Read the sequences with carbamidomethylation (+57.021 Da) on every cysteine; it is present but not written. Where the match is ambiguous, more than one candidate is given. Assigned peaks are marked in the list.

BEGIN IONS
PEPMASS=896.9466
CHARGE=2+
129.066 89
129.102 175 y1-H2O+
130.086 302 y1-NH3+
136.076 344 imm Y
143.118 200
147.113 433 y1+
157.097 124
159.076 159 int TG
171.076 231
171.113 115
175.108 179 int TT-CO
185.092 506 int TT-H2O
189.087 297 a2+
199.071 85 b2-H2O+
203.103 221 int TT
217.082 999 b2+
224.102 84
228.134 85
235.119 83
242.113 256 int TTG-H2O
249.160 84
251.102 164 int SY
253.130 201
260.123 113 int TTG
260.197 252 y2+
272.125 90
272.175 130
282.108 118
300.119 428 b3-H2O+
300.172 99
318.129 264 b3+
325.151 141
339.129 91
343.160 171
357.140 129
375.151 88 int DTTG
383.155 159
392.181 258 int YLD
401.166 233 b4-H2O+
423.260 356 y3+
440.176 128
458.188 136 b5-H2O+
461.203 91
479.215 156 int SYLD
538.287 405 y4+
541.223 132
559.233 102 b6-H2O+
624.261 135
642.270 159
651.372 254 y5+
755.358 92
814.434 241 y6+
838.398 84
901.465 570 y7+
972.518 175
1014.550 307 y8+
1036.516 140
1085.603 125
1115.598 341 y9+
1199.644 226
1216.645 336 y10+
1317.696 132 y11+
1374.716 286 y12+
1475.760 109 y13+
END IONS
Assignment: TDTTGTTTLSYLDYIK
How sure: very high, 99%
Not ruled out: none in contention
PTMs: none; Formula: C79H125N17O30; Calculated monoisotopic mass: 1791.8778 Da; Intensity explained: 71%; Bonds covered: 14 of 15; Measured neutral mass: 1791.879 Da

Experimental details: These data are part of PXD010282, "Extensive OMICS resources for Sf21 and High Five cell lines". Species in the dataset: Spodoptera frugiperda and Trichoplusia ni. Peptides were generated by digestion with trypsin. Note that fragments of known charge are reported as if singly charged.